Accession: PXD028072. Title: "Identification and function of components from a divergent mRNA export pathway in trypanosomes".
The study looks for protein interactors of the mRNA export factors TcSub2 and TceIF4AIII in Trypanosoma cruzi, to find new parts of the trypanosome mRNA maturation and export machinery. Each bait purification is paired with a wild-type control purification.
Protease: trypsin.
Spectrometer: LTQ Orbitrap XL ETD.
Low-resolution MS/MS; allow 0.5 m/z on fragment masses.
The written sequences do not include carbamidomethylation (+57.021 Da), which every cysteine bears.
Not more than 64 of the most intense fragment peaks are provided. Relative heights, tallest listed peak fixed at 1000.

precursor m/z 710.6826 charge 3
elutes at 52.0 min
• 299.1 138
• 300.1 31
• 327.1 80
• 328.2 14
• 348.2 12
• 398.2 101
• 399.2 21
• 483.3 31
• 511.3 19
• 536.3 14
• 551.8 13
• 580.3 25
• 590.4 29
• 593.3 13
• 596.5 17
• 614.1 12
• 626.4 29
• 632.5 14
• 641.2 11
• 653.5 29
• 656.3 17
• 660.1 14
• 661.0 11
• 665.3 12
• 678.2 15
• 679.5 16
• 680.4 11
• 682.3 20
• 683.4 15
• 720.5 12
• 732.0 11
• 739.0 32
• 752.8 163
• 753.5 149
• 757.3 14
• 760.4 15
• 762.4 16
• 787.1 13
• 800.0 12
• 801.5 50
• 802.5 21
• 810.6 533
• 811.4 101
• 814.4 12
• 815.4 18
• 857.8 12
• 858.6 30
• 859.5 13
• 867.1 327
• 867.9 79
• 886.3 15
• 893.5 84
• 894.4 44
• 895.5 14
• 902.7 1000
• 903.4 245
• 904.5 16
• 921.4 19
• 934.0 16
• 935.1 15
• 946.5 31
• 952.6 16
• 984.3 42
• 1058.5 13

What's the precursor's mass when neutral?
Neutral mass: 2129.026 Da; formula: (m/z − 1.00728) × 3.

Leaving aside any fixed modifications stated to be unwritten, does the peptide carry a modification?
No, nothing to report.

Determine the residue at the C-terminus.
The residue is lysine (K).

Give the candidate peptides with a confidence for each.
YYAIDTPFGRPSGDICVAK
How sure: confident, 99%

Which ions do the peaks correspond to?
  299.1 a2
  327.1 b2
  398.2 b3
  399.2 b3 13C
  483.3 a4
  580.3 y11++
  590.4 y5
  626.4 b5
  752.8 y14++
  801.5 y15-H2O++
  810.6 y15++
  867.1 y16++
  893.5 y17-H2O++
  902.7 y17++
  946.5 y9

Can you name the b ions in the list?
b2, b3 and b5.